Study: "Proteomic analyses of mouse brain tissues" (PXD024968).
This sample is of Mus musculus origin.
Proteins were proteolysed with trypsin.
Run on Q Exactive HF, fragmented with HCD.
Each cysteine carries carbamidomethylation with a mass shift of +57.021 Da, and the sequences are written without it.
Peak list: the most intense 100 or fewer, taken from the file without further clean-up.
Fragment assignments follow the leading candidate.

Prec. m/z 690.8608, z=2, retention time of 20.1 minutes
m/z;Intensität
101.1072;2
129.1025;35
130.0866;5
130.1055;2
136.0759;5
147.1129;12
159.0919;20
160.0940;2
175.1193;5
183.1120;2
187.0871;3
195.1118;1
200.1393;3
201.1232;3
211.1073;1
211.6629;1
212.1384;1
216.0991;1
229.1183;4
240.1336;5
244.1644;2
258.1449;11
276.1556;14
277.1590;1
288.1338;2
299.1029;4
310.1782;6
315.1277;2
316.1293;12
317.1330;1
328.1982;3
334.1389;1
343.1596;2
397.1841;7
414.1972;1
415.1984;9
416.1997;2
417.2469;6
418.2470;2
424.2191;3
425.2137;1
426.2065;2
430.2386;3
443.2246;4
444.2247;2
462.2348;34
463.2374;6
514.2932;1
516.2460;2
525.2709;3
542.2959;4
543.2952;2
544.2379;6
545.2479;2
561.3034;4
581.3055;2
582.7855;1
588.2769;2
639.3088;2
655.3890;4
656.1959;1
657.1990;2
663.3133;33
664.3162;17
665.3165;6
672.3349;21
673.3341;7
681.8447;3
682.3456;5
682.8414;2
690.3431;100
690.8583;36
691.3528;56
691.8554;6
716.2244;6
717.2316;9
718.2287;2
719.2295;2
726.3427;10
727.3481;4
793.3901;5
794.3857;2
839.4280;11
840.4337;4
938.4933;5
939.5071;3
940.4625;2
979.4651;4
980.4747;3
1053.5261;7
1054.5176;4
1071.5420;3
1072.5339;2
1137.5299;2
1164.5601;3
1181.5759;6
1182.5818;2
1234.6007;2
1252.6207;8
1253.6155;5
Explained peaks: 147.1129 -> y1+, 310.1782 -> y2+, 424.2191 -> y3+, 525.2709 -> y4+, 639.3088 -> y5+, 726.3427 -> y6+, 839.4280 -> y7+, 938.4933 -> y8+, 1053.5261 -> y9+, 1181.5759 -> y10+, 1252.6207 -> y11+, 200.1393 -> b2+, 328.1982 -> b3+, 443.2246 -> b4+, 542.2959 -> b5+, 1071.5420 -> b10+, 1234.6007 -> b11+, 129.1025 -> y1-H2O+, 130.0866 -> y1-NH3+, 1164.5601 -> y10-NH3+, 582.7855 -> y10-NH3++, 183.1120 -> b2-NH3+, 425.2137 -> b4-H2O+, 940.4625 -> b9-NH3+, 101.1072 -> a1+, 681.8447 -> parent-H2O++, 682.3456 -> parent-NH3++, 690.8583 -> parent++, 315.1277 -> internal AQD, 343.1596 -> internal QDV, 414.1972 -> internal AQDV, 136.0759 -> immonium Y, 130.1055 -> y1-H2O+ 13C, 444.2247 -> b4+ 13C, 543.2952 -> b5+ 13C, 682.8414 -> parent-NH3++ 13C, 727.3481 -> y6+ 13C, 840.4337 -> y7+ 13C, 1182.5818 -> y10+ 13C, 1253.6155 -> y11+ 13C
Proposed peptides:
#1 KAQDVISNTNYK (firm, 99%)
Calculated mass: 1379.7045 Da | Mass error: +1.8 ppm | Species: Mus musculus | Observed mass: 1379.707 Da | Residues the ladder does not order: none